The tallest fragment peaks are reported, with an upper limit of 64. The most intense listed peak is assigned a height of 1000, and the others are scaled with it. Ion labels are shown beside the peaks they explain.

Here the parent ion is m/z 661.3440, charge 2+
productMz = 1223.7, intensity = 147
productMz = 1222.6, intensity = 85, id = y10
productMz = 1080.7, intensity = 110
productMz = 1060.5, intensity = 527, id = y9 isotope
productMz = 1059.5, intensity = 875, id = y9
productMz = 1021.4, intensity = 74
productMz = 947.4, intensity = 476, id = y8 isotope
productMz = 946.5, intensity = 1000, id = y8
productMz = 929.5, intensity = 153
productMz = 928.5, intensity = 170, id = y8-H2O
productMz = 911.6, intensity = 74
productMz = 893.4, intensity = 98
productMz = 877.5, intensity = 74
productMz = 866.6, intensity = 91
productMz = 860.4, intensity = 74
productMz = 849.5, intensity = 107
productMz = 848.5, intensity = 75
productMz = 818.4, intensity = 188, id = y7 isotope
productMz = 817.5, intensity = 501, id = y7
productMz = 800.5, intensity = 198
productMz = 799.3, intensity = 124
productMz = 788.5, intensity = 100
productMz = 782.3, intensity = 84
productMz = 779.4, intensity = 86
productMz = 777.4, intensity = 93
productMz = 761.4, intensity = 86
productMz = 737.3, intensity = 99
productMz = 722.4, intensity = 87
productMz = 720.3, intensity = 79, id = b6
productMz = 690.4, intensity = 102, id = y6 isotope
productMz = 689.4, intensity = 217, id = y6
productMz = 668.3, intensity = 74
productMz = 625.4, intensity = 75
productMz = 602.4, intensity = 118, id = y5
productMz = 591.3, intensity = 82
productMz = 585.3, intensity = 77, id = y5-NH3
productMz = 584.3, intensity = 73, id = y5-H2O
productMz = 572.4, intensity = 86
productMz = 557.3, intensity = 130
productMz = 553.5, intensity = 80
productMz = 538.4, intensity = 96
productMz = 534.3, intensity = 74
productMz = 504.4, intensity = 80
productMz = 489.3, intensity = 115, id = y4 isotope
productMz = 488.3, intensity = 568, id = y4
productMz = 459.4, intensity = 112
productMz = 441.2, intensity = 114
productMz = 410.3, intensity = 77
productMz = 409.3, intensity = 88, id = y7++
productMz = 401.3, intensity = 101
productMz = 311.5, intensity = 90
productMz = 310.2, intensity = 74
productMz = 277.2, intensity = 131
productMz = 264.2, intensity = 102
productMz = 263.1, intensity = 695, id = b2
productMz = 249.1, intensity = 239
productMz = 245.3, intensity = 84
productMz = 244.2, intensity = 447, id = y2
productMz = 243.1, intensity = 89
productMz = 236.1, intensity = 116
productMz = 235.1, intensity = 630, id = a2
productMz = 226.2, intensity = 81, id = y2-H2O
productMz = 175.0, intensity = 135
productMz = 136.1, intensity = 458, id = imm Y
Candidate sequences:
  VYIEQSNPFPK: very strong, 99%
Monoisotopic mass: 1320.6714 Da
Error: +1.5 ppm
Cleavages seen: 8 of 10
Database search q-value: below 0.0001

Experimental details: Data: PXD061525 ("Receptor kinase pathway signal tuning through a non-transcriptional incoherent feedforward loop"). Sample from Arabidopsis thaliana. Proteolysis was carried out with trypsin. Spectra were acquired on Orbitrap Fusion. MS2 resolution: low (0.5 m/z tolerance).